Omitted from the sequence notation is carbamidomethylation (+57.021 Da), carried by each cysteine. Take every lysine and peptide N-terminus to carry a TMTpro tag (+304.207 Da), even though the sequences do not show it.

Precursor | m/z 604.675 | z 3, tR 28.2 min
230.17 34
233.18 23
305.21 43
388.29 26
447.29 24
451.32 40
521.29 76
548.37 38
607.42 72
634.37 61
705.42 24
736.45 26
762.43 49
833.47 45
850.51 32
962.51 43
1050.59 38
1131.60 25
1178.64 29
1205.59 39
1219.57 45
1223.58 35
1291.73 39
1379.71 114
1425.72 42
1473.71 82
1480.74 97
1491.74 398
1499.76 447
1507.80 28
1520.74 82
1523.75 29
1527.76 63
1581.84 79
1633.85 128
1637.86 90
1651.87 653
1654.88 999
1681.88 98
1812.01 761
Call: SEIQAEQDRK (0.90)
Modified residues: only the fixed ones
Elemental formula: C64[13C]14H132N18[15N]4O26
Calculated monoisotopic mass: 1811.0034 Da
Share of listed intensity explained: 27%
Bonds covered: 7 of 9
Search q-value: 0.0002
From protein: MICOS complex subunit Mic60 (Immt, Q3KR86)
Measured neutral mass: 1811.003 Da
Order taken from the database: S1-E2, Q7-D8
Matched peaks:
  1812.01 precursor
  521.29 b2
  607.42 y2
  634.37 b3
  762.43 b4
  833.47 b5
  305.21 intact tag
  962.51 b6
  451.32 y1
  1205.59 b8
  1291.73 y8
  1050.59 y6
  850.51 y4
  1178.64 y7
  705.42 y3-NH3

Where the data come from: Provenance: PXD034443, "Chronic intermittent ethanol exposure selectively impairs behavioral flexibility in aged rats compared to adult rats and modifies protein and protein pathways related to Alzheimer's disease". Derived from Rattus norvegicus. Sample conditions: material: hippocampus; time: aged (70 weeks old at start); tmt mix: ethanol gavage and water gavage rats; fraction: 17. The sample was digested using trypsin. The instrument used was Q Exactive HF.